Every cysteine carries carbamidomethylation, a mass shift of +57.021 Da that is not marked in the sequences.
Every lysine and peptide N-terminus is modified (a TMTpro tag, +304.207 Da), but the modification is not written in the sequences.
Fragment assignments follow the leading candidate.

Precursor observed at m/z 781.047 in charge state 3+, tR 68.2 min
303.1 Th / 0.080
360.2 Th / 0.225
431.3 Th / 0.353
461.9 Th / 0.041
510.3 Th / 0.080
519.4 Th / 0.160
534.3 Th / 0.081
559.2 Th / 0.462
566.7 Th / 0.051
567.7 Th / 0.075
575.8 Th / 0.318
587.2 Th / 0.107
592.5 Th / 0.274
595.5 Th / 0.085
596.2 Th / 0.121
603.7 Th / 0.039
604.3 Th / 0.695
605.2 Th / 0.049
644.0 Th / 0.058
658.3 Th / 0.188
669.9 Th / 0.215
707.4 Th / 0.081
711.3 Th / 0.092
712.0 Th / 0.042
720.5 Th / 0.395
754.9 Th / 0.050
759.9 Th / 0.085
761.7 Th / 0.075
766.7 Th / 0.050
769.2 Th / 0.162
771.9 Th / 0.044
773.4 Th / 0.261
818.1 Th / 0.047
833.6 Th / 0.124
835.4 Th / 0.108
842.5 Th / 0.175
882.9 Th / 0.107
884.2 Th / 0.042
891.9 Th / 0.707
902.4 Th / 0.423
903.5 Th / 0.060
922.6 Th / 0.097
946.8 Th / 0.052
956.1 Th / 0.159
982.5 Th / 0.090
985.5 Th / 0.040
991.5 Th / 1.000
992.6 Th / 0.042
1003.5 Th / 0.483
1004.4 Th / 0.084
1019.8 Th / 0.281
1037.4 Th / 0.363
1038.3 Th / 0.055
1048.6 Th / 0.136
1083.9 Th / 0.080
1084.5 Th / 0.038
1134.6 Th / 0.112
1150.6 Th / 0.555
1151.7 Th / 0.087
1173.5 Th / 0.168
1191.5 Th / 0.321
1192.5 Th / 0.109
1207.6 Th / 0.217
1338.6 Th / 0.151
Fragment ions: y3 = 303.1 | y4 = 360.2 | y5 = 431.3 | b6^2 = 461.9 | b7^2 = 519.4 | y6 = 559.2 | y11^2 = 567.7 | b8^2 = 575.8 | y12-18^2 = 587.2 | b3 = 592.5 | y12^2 = 596.2 | b9^2 = 604.3 | y13-18^2 = 644.0 | y7 = 658.3 | b10^2 = 669.9 | b4 = 707.4 | b11-18^2 = 711.3 | b11^2 = 720.5 | y8 = 773.4 | y16^2 = 818.1 | b13-18^2 = 833.6 | b5 = 835.4 | b13^2 = 842.5 | b14-18^2 = 882.9 | b14^2 = 891.9 | y9 = 902.4 | y9 M+1 = 903.5 | b6 = 922.6 | b15-18^2 = 946.8 | b15^2 = 956.1 | b16-18^2 = 982.5 | y10-18 = 985.5 | b16^2 = 991.5 | y10 = 1003.5 | y10 M+1 = 1004.4 | b17^2 = 1019.8 | b7 = 1037.4 | b7 M+1 = 1038.3 | b18^2 = 1048.6 | b19^2 = 1083.9 | y11 = 1134.6 | b8 = 1150.6 | b8 M+1 = 1151.7 | y12-18 = 1173.5 | y12 = 1191.5 | y12 M+1 = 1192.5 | b9 = 1207.6 | b10 = 1338.6
Top hit: SSIDQSDIGMTEDVQAGGAR 99%
Chemical formula: C88[13C]7H158N26[15N]2O38S
Calculated monoisotopic mass: 2340.1188 Da
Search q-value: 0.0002
Species: Mus musculus

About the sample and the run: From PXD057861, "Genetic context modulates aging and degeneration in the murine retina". The origin of the sample is Mus musculus. Experimental condition: material: retina; mixed conditions: nine mouse strains at 4, 12 and 18 months, both sexes, plus pooled carrier channel. The enzyme used for digestion was trypsin. Mass spectrometer Orbitrap Eclipse, fragmentation CID. Fragment m/z values are accurate only to about 0.5.